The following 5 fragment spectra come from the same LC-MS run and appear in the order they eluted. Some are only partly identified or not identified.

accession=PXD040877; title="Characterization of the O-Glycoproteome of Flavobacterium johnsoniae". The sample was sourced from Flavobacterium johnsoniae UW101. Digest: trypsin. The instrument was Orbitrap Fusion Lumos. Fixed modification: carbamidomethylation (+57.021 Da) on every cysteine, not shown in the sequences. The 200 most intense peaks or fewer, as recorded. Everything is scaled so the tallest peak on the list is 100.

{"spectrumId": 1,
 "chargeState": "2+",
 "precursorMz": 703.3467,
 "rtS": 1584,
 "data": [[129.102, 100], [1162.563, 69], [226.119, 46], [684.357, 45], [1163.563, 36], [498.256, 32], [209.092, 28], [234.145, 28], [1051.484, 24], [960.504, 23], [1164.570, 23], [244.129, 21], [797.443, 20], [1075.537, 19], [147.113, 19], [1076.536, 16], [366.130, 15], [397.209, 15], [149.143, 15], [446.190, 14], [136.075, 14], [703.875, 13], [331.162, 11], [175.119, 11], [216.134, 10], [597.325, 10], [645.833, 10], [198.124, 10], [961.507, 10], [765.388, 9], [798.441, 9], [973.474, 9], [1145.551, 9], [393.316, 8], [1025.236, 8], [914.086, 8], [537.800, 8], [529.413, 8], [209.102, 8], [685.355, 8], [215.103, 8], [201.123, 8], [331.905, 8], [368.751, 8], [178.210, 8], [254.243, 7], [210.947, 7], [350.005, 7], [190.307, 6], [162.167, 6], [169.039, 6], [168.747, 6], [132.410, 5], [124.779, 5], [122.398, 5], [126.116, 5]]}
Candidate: N(+0.98)KSDYISVTYSK
Conf.: firm, 98%
Chemical formula: C62H96N14O23 | Matched intensity: 70% | Bond coverage: 11 of 11 | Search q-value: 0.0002 | Source protein: Candidate pectin or pectate lyase Polysaccharide lyase family 1 (Fjoh_2566, A5FGT3) | Residues: 193-204 | Organism: Flavobacterium johnsoniae
Marked peaks:
mz,ion
129.102,y1-H2O
1162.563,y10
226.119,b2-H2O
684.357,y6
1163.563,y10 M+1
498.256,y4
234.145,y2
960.504,y8
1164.570,y10 M+2
244.129,b2
797.443,y7
1075.537,y9
147.113,y1
1076.536,y9 M+1
366.130,int(SDY)
397.209,y3
446.190,b4
136.075,imm Y
331.162,b3
216.134,a2
597.325,y5
645.833,y11 2+
961.507,y8 M+1
798.441,y7 M+1
685.355,y6 M+1
201.123,int(IS)

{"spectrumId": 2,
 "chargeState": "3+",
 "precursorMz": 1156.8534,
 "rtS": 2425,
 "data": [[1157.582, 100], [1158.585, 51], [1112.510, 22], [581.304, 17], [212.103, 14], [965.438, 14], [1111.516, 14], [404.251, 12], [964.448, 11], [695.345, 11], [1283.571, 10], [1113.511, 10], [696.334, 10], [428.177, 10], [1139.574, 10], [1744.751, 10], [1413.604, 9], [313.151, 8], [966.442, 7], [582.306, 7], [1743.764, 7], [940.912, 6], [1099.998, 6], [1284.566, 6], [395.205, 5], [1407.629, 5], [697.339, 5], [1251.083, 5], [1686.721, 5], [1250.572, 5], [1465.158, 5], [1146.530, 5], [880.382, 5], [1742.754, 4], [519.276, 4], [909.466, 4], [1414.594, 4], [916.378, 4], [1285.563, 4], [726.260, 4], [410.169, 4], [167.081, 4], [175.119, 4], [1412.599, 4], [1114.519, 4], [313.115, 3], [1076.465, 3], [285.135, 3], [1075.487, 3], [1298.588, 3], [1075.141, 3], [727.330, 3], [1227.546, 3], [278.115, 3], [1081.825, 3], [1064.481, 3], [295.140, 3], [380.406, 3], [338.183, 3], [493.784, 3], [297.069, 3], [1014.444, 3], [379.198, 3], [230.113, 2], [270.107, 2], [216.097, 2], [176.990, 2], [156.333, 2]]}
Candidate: IDPNTDAENSTLAVFHGSSVEGDFPGDN(+0.98)SVGYR
Conf.: good, 85%
Lower-ranked matches: anything else [speculative, 15%]
Chemical formula: C148H218N40O57 | Matched intensity: 31% | Bond coverage: 14 of 32 | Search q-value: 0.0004 | Source protein: YD repeat protein (Fjoh_0606, A5FMC0) | Residues: 2892-2924 | Organism: Flavobacterium johnsoniae
Marked peaks:
mz,ion
1112.510,y10
581.304,y5
965.438,y9
1113.511,y10 M+1
696.334,y6
428.177,int(DPNT)
1413.604,y13
313.151,int(PNT)
966.442,y9 M+1
582.306,y5 M+1
1743.764,y17
940.912,y18 2+
395.205,y3
697.339,y6 M+1
1686.721,y16
175.119,y1
1114.519,y10 M+2
1298.588,y25-NH3 2+
727.330,b7
1227.546,y11
295.140,int(PNT-H2O)
338.183,y2
1014.444,y19 2+

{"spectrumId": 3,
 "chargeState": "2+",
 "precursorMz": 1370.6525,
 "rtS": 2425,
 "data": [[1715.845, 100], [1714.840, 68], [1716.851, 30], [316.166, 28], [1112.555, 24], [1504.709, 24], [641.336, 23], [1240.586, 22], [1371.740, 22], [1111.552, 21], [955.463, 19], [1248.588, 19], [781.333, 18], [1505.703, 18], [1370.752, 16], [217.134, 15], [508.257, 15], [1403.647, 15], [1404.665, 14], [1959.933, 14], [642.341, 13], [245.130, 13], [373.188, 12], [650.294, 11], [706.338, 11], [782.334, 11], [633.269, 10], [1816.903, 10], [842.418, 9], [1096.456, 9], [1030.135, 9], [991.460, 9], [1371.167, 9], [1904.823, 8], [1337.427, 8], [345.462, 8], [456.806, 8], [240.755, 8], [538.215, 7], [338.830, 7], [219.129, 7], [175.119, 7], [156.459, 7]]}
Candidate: MLPFAGYNMPITYEGVNAEHETVR as its M+1 isotope
Conf.: good, 90%
Chemical formula: C122H183N31O37S2 | Matched intensity: 65% | Bond coverage: 10 of 23 | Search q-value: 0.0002 | Source protein: Aminomethyltransferase (gcvT, A5FGS9) | Residues: 17-40 | Organism: Flavobacterium johnsoniae
Marked peaks:
mz,ion
1715.845,y15 M+1
1714.840,y15
1716.851,y15 M+2
316.166,int(PFA)
1112.555,y10 M+1
1504.709,y13
641.336,y5
1240.586,y11
1111.552,y10
955.463,y8
1505.703,y13 M+1
217.134,a2
1403.647,y12
1959.933,y17
642.341,y5 M+1
245.130,b2
373.188,int(PFAG)
650.294,int(PFAGYN)
175.119,y1

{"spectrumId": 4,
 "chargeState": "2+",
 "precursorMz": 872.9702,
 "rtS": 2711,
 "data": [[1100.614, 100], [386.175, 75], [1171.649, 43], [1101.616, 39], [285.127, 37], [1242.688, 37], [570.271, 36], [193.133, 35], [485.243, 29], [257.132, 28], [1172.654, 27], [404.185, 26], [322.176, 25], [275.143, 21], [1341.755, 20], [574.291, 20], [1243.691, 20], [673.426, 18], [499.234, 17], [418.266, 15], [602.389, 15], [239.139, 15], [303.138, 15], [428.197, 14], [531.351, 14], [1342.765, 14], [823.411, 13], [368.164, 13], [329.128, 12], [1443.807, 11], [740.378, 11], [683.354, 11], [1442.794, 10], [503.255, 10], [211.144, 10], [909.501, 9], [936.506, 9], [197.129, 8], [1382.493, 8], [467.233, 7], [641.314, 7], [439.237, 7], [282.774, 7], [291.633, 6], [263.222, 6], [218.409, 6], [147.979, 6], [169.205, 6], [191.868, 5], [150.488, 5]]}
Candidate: (+42.01)-M(+15.99)ITVAAPACVAAIGTIK
Conf.: fair, 75%
Lower-ranked matches: anything else [speculative, 25%]
Marked peaks:
mz,ion
1100.614,y11
386.175,b3-H2O
1171.649,y12
1101.616,y11 M+1
285.127,b2-H2O
1242.688,y13
570.271,int(PACVAA)
485.243,b4-H2O
1172.654,y12 M+1
404.185,b3
275.143,a2
1341.755,y14
574.291,b5
1243.691,y13 M+1
673.426,y7
499.234,int(PACVA)
418.266,y4
602.389,y6
239.139,b2-CH4SO
303.138,b2
428.197,int(PACV)
531.351,y5
1342.765,y14 M+1
329.128,int(PAC)
1443.807,y15 M+1
1442.794,y15
503.255,b4

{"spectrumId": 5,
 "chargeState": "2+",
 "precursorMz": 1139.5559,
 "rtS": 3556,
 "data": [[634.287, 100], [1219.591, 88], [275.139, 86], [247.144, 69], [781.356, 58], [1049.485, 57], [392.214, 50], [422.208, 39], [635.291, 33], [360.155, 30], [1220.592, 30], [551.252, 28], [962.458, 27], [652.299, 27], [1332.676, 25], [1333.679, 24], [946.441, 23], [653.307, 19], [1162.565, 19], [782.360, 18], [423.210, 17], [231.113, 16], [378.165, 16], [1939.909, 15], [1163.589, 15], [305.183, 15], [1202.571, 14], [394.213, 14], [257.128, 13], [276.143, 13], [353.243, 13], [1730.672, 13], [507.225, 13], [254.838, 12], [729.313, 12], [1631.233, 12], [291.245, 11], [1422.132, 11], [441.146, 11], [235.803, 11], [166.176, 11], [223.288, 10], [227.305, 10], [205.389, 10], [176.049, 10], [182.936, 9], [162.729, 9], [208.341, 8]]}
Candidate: (+26.02)-TFFETFFLGISNDQNVSGTK
Conf.: good, 90%
Matched intensity: 80% | Bond coverage: 11 of 19 | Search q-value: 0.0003 | Source protein: Uncharacterized protein (Fjoh_2051, A5FI91) | Residues: 72-91 | Organism: Flavobacterium johnsoniae
Marked peaks:
mz,ion
634.287,b5-H2O
1219.591,y12
275.139,b2
247.144,a2
781.356,b6-H2O
1049.485,y10
392.214,y4
422.208,b3
635.291,b5-H2O M+1
360.155,int(FET-H2O)
1220.592,y12 M+1
551.252,b4
962.458,y9
652.299,b5
1332.676,y13
1333.679,y13 M+1
946.441,b7
653.307,b5 M+1
1162.565,y11
782.360,b6-H2O M+1
423.210,b3 M+1
378.165,int(FET)
305.183,y3
1202.571,y12-NH3
394.213,a3
257.128,b2-H2O
276.143,b2 M+1